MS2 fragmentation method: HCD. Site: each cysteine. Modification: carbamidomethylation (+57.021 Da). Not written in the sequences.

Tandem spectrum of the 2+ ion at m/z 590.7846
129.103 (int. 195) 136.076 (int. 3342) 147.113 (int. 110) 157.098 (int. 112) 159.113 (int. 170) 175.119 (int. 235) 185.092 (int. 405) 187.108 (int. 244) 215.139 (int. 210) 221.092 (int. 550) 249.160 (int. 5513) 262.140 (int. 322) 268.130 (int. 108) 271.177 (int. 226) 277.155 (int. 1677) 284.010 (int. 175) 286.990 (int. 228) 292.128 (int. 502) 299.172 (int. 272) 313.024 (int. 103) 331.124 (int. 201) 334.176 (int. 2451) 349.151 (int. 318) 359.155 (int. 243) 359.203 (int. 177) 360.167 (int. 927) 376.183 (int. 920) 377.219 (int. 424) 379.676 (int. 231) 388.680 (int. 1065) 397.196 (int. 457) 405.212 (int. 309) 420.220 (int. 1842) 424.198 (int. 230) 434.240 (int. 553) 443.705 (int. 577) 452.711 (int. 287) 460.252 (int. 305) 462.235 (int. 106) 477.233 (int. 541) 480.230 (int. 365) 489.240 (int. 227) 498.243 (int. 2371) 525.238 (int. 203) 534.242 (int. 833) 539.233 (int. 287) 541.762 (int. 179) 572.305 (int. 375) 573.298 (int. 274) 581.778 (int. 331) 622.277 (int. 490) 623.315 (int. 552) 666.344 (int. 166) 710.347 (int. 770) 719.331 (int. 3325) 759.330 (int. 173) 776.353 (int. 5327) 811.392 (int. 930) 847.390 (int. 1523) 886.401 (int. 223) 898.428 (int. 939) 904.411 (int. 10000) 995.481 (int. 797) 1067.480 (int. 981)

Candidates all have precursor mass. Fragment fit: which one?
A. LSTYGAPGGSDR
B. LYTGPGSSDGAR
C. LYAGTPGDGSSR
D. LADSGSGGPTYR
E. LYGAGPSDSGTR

E - LYGAGPSDSGTR. Looking at matched b and y ions, we get 3 for A, 6 for B, 9 for C, 3 for D and 17 for E.

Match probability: 99%
Peaks accounted for:
904.411,y10
249.160,a2
776.353,y8
136.076,imm. Y
719.331,y7
334.176,b3
420.220,y4
277.155,b2
847.390,y9
388.680,y8++
1067.480,y11
360.167,y7++
534.242,y11++
443.705,y10-H2O++
434.240,a5
221.092,internal-YG
292.128,internal-YGA
622.277,y6
377.219,a4
185.092,internal-PS
581.778,precursor-H2O++
349.151,internal-YGAG
405.212,b4
452.711,y10++
175.119,y1
379.676,y8-H2O++
424.198,y9++
886.401,y10-H2O
525.238,y11-H2O++
759.330,y8-NH3
157.098,internal-PS-CO
462.235,b5